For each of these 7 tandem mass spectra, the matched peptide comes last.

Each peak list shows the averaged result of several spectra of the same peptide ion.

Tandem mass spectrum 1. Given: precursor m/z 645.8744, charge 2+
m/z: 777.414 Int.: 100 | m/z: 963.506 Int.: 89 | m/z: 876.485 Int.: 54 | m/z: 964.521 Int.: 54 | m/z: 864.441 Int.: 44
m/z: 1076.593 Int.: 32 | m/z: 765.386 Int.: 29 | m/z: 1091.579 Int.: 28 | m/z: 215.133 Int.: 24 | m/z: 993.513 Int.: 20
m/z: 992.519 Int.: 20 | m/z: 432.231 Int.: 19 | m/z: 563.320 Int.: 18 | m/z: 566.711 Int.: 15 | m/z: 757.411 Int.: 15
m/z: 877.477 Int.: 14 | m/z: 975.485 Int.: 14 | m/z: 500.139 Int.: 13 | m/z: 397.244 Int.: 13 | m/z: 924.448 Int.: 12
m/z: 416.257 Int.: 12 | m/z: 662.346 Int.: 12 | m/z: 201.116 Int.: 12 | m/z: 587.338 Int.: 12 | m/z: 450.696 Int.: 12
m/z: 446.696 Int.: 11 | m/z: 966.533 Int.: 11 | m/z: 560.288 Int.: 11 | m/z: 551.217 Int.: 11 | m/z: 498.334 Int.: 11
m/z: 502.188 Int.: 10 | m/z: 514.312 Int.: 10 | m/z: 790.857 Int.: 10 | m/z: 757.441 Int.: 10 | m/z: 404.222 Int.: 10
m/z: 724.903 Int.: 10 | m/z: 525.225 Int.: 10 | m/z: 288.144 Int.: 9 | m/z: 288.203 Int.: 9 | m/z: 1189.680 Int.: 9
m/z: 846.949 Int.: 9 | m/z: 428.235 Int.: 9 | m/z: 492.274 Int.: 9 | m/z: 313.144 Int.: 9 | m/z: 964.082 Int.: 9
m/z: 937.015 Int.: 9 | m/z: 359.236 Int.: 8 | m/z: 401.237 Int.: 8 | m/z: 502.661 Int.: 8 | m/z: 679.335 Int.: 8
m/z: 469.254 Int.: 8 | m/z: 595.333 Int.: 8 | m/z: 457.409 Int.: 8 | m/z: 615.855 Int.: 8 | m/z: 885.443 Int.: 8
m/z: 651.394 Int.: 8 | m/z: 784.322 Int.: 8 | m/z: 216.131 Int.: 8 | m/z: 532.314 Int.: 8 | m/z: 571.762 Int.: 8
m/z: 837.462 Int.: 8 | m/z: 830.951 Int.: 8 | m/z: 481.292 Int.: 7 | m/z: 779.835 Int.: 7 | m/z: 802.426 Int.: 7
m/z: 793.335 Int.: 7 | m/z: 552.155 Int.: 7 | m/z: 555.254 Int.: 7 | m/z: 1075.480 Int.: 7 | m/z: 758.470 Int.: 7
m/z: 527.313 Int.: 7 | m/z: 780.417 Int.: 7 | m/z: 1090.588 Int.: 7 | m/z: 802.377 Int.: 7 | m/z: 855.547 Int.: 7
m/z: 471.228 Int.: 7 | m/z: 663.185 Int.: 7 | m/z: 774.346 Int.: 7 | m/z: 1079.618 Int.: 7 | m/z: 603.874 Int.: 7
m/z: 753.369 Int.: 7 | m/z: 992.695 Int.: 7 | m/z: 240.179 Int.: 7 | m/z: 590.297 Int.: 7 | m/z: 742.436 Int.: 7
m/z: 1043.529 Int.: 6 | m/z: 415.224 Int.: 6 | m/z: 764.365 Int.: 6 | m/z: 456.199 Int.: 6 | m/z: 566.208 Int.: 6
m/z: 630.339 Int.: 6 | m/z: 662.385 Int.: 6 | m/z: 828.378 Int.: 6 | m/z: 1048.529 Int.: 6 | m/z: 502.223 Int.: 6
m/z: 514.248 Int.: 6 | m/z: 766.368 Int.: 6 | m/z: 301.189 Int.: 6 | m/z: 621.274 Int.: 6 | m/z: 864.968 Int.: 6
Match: TLLSVDVFGAIR
Posterior probability: 0.99
Chemical formula: C59H99N15O17; Calculated mass: 1289.7343 Da; Matched intensity: 36%
What each peak is:
288.203: y2
359.236: y3
416.257: y4
563.320: y5
662.385: y6
777.414: y7
876.485: y8
963.506: y9
1076.593: y10
1189.680: y11
595.333: y11^2
215.133: b2
514.312: b5
397.244: b4-H2O
877.477: y8 isotope
964.521: y9 isotope

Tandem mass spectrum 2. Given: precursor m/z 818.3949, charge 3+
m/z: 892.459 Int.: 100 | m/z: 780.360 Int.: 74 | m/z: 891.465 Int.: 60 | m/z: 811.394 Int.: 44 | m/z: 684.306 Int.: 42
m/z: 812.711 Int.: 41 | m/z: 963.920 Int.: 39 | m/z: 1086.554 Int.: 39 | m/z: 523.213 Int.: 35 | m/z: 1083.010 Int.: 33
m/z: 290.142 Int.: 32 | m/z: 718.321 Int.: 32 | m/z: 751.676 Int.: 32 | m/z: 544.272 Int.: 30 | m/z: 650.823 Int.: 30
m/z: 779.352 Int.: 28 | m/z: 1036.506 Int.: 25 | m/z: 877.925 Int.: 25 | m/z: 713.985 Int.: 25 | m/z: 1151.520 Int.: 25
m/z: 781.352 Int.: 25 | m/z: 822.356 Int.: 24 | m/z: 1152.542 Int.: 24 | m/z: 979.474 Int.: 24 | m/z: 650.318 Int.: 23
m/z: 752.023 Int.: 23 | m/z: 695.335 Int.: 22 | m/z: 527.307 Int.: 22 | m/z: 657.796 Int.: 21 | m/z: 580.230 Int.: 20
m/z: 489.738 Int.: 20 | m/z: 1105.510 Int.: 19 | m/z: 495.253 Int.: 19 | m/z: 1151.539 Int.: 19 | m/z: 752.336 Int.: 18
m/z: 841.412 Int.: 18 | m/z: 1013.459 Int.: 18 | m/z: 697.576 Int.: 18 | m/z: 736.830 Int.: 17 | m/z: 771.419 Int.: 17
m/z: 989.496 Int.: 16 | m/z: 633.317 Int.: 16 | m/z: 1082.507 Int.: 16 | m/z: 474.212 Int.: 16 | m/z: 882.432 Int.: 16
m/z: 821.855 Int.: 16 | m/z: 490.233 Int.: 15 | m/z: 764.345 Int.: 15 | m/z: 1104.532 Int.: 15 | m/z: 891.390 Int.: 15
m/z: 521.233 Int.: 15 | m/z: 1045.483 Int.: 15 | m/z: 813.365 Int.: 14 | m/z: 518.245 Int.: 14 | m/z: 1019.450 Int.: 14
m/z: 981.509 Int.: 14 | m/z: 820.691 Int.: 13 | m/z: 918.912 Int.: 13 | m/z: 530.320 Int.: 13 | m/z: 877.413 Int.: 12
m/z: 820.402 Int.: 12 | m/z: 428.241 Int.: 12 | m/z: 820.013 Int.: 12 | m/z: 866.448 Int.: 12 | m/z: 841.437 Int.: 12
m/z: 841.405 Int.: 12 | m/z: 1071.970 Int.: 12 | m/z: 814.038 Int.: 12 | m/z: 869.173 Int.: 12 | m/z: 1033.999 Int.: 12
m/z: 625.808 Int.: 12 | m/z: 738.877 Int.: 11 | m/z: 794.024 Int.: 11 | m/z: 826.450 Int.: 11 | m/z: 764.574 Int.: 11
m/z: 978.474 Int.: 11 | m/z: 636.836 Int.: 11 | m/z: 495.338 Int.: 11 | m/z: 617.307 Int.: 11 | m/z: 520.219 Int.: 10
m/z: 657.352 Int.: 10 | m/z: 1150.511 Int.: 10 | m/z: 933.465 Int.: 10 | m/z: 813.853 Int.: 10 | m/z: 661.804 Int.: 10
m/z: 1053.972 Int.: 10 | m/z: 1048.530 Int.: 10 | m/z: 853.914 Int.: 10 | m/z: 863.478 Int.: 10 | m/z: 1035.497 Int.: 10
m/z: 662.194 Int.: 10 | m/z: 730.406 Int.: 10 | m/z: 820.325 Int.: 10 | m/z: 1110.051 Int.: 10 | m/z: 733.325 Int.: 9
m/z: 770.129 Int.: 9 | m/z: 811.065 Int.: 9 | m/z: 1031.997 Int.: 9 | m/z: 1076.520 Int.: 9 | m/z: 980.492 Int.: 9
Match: SLLNVFHDGSC(+57.02)HPGMALVIDDR
Posterior probability: 0.90
Chemical formula: C105H165N31O33S2; Calculated mass: 2452.1627 Da; Matched intensity: 29%
What each peak is:
290.142: y2
518.245: y4
617.307: y5
730.406: y6
989.496: y9
495.253: y9^2
1086.554: y10
764.345: y14^2
821.855: y15^2
963.920: y17^2
1013.459: y18^2
713.985: y19^3
751.676: y20^3
428.241: b4
527.307: b5
684.306: b12^2
918.912: b17^2
1082.507: b20^2
813.365: y15-NH3^2
657.352: b6-NH3
752.336: b14-H2O^2
812.711: precursor-NH3^3
752.023: y20^3 isotope
813.853: y15-NH3^2 isotope
822.356: y15^2 isotope
1083.010: b20^2 isotope

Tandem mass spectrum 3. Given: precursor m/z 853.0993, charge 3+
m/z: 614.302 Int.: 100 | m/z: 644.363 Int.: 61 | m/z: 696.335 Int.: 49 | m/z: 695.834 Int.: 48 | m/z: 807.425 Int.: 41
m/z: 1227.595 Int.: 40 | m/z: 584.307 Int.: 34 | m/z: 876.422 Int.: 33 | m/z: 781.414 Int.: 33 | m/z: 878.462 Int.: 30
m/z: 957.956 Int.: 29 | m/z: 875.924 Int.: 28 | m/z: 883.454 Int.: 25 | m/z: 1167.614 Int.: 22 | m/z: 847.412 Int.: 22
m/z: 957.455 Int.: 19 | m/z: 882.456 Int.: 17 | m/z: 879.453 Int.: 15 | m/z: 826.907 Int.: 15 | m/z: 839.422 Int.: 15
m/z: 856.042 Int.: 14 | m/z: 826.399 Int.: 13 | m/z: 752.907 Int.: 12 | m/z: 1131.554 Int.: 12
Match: RLDAPLDTWVYPDHAYPTTVAR
Posterior probability: 0.90
Chemical formula: C117H173N31O34; Calculated mass: 2556.2761 Da; Matched intensity: 85%
What each peak is:
644.363: y6
807.425: y7
878.462: y8
1227.595: y11
614.302: y11^2
695.834: y12^2
781.414: b7
882.456: b8
1167.614: b10
584.307: b10^2
875.924: b15^2
957.455: b16^2
847.412: precursor-NH3^3
696.335: y12^2 isotope
876.422: b15^2 isotope
879.453: y8 isotope
957.956: b16^2 isotope

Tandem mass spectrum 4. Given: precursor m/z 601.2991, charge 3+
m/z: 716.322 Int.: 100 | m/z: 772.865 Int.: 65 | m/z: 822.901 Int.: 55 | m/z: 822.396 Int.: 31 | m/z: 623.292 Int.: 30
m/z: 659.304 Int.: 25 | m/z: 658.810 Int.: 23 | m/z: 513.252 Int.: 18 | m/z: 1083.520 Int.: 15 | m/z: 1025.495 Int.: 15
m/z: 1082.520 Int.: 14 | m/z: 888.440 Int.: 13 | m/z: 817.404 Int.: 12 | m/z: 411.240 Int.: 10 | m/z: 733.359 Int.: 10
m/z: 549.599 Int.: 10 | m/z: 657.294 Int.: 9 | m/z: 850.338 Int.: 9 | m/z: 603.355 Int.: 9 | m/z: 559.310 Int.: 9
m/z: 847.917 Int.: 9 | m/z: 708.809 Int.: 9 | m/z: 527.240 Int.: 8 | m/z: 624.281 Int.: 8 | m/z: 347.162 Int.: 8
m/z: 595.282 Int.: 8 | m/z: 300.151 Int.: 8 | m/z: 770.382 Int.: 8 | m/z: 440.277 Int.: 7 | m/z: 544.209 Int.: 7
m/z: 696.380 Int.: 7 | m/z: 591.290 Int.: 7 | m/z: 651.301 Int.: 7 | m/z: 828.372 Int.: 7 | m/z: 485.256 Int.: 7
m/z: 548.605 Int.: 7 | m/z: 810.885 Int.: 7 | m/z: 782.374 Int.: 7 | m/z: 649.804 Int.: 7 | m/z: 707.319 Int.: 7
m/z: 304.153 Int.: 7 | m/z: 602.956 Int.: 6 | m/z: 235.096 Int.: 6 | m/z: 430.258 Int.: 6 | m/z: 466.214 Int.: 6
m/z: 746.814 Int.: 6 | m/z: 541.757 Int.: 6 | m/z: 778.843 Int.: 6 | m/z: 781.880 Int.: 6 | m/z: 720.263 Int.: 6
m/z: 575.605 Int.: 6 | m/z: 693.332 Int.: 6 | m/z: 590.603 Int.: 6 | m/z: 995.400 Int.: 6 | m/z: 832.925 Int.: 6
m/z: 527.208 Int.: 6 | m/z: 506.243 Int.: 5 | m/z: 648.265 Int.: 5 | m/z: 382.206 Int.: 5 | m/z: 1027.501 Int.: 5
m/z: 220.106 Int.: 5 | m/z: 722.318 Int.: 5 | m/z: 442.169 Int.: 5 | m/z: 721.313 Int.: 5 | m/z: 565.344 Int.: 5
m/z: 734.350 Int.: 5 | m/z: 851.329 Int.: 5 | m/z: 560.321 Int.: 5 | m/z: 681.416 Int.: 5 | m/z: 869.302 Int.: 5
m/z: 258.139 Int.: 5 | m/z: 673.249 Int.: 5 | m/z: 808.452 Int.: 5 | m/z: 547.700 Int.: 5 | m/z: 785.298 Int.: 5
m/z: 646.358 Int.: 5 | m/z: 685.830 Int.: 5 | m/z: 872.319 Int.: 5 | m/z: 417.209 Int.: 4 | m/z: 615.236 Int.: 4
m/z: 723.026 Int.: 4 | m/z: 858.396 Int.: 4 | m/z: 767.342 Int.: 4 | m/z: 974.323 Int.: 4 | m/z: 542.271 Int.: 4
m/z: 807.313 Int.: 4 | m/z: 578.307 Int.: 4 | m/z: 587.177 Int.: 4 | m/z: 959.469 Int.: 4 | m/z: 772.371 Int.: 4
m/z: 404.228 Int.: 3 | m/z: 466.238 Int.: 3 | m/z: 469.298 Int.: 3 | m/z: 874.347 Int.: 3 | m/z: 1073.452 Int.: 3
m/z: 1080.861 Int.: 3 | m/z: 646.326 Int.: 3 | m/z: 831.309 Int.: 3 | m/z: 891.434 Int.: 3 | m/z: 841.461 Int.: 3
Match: SAVIDAYGHAGNSEAALR
Posterior probability: 0.99
Chemical formula: C76H120N24O27; Calculated mass: 1800.8755 Da; Matched intensity: 52%; Protein match: Pentatricopeptide repeat-containing protein ATP4, chloroplastic (ATP4, B4F8Z1)
What each peak is:
559.310: y5
817.404: y8
888.440: y9
1025.495: y10
513.252: y10^2
1082.520: y11
541.757: y11^2
623.292: y12^2
658.810: y13^2
716.322: y14^2
772.865: y15^2
822.396: y16^2
548.605: y16^3
258.139: b3
722.318: b15^2
649.804: y13-H2O^2
707.319: y14-H2O^2
595.282: precursor-H2O^3
300.151: int IDA
560.321: y5 isotope
659.304: y13^2 isotope
822.901: y16^2 isotope
1083.520: y11 isotope

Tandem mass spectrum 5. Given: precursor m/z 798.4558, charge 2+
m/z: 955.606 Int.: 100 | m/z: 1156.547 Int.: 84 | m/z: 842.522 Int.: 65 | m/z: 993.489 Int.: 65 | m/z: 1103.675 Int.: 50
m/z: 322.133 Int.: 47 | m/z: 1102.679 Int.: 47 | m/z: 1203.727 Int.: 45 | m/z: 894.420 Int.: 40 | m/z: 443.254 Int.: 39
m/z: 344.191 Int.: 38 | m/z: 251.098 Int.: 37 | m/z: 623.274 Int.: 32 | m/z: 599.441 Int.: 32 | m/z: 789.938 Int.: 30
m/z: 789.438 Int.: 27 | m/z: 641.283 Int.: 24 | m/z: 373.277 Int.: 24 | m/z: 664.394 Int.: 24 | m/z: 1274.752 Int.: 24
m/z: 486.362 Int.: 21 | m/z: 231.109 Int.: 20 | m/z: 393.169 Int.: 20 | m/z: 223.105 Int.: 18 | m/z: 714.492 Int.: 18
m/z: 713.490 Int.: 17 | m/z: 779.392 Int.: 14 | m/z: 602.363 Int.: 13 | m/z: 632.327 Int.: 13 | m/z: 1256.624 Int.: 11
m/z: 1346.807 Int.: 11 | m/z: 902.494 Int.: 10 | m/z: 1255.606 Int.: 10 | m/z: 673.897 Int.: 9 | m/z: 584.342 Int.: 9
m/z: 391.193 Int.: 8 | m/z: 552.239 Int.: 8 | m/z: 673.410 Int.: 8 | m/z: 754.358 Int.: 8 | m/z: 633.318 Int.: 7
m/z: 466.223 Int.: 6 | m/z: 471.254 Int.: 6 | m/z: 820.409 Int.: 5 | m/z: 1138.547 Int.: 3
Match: SYAATFIENLLIIK
Posterior probability: 0.99
Chemical formula: C76H122N16O21; Calculated mass: 1594.8970 Da; Matched intensity: 63%
What each peak is:
373.277: y3
486.362: y4
599.441: y5
713.490: y6
842.522: y7
955.606: y8
1102.679: y9
1203.727: y10
602.363: y10^2
1274.752: y11
673.410: y12^2
251.098: b2
322.133: b3
393.169: b4
641.283: b6
754.358: b7
664.394: y12-H2O^2
623.274: b6-H2O
223.105: a2
789.438: precursor-H2O^2
789.938: precursor-NH3^2
391.193: int AATF
1103.675: y9 isotope

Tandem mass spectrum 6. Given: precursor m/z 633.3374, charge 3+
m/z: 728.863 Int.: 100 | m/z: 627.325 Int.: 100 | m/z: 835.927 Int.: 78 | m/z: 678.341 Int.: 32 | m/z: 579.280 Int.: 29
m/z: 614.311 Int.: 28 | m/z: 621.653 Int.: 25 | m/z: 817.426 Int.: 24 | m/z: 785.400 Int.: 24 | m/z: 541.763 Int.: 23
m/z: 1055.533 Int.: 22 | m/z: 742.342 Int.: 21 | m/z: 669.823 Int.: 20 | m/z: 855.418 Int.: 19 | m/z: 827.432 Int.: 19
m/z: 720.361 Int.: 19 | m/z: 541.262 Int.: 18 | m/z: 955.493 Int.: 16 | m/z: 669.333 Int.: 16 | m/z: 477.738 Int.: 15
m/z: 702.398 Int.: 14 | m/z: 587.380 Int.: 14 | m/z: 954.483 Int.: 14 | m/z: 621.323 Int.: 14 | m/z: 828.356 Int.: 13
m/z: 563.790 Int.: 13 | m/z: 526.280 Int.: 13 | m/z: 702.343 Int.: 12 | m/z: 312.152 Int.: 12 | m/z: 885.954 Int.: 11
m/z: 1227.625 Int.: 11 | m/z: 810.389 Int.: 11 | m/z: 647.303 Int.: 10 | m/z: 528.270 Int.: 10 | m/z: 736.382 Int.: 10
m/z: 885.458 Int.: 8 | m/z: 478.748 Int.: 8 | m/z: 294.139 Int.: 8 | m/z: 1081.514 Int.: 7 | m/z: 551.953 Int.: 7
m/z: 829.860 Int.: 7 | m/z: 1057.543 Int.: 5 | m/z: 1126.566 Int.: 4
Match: QVTLTQTATHDDVLLSR
Posterior probability: 0.99
Chemical formula: C80H136N24O29; Calculated mass: 1896.9905 Da; Matched intensity: 71%
What each peak is:
587.380: y5
702.398: y6
817.426: y7
954.483: y8
477.738: y8^2
1055.533: y9
528.270: y9^2
1126.566: y10
563.790: y10^2
1227.625: y11
614.311: y11^2
678.341: y12^2
728.863: y13^2
785.400: y14^2
835.927: y15^2
885.458: y16^2
669.333: y12-H2O^2
669.823: y12-NH3^2
720.361: y13-NH3^2
312.152: b3-NH3
526.280: b5-NH3
647.303: b12-H2O^2
627.325: precursor-H2O^3
885.954: y16^2 isotope
955.493: y8 isotope

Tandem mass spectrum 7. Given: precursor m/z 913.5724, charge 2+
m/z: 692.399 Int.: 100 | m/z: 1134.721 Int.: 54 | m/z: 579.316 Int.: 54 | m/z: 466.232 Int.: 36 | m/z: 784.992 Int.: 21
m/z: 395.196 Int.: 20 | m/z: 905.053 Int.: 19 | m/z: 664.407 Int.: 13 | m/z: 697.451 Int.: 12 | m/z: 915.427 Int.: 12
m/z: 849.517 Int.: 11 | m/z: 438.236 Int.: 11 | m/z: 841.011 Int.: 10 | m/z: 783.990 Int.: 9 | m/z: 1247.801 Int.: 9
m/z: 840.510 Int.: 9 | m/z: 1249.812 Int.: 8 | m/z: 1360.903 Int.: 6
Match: SGLHALLPALRPLLINK
Posterior probability: 0.90
Chemical formula: C85H148N24O20; Calculated mass: 1825.1302 Da; Matched intensity: 89%
What each peak is:
697.451: y6
1134.721: y10
1247.801: y11
784.992: y14^2
395.196: b4
466.232: b5
579.316: b6
692.399: b7
840.510: b16^2
438.236: a5
664.407: a7
905.053: precursor-NH3^2
841.011: b16^2 isotope

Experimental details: The sample derives from Zea mays. Acquired with CID fragmentation.